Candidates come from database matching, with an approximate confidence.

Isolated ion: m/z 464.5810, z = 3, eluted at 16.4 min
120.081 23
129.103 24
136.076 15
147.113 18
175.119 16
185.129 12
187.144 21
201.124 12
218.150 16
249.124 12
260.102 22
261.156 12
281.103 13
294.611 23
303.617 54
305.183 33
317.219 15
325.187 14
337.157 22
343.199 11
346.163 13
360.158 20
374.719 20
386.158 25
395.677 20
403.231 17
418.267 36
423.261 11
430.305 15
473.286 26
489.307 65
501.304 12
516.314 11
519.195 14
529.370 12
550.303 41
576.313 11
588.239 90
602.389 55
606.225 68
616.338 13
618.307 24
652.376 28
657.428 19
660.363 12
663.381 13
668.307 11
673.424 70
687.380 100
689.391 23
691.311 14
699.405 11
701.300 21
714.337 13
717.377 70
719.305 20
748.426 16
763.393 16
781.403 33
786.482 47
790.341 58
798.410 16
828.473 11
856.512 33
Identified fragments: [(147.113, "y1 +K"), (218.150, "y2 +A"), (305.183, "y3 +S"), (418.267, "y4 +L"), (489.307, "y5 +A"), (602.389, "y6 +L"), (673.424, "y7 +A"), (519.195, "b4"), (260.102, "b4 2+"), (606.225, "b5 +S"), (303.617, "b5 2+"), (719.305, "b6 +L"), (360.158, "b6 2+"), (790.341, "b7 +A"), (395.677, "b7 2+"), (129.103, "y1-H2O"), (201.124, "y2-NH3"), (856.512, "y9-NH3"), (386.158, "b3-H2O"), (294.611, "b5-H2O 2+"), (701.300, "b6-H2O"), (185.129, "int LA"), (343.199, "int ALSA")]
Possible identities:
1) HEHDSLALALSAK (secure)
Molecular formula: C60H98N18O20 | Calculated mass: 1390.7205 Da | Error: +0.5 ppm | Bonds covered: 9 of 12 | Neutral mass: 1390.721 Da | Residues whose order the peaks leave open: H1-D4

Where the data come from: The material is from Polytomella sp. SAG 198.80. Total cell proteins stacked in 12% SDS-PAGE, in-gel trypsin digestion; nanoLC-MS/MS on Ultimate 3000 RSLCnano with C18 column (80 min gradient) and Q Exactive HF; label-free MS1 quantification. The sample: strain: SAG 198.80; material: cells; medium: HAP medium with acetate (1 gC/L); time: exponential growth phase. The protease here was trypsin. The experiment used Q Exactive HF as its mass spectrometer.